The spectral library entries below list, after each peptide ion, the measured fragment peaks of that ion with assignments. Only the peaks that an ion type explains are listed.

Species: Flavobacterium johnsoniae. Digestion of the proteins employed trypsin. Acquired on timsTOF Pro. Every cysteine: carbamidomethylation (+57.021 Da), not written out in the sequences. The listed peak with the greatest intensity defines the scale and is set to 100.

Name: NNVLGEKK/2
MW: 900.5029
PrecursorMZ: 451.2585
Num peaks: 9
229.090 12 b_2
328.158 22 b_3
404.252 8 y_3
461.276 52 y_4
498.268 8 b_5
556.353 7 y_5-H2O
574.355 100 y_5
673.419 69 y_6
787.461 30 y_7
Posterior probability: 0.99

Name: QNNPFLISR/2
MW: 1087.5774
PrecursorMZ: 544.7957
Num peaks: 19
226.084 2 b_2-NH3
243.107 3 b_2
262.148 8 y_2
339.139 9 b_3-H2O
340.127 6 b_3-NH3
357.152 2 b_3
358.212 3 y_3-NH3
375.235 15 y_3
437.177 8 b_4-NH3
488.320 29 y_4
584.244 7 b_5-NH3
617.373 1 y_5-H2O
635.388 26 y_5
715.408 5 y_6-NH3
732.442 100 y_6
829.457 4 y_7-NH3
846.484 45 y_7
943.495 2 y_8-NH3
960.523 9 y_8
Posterior probability: 0.99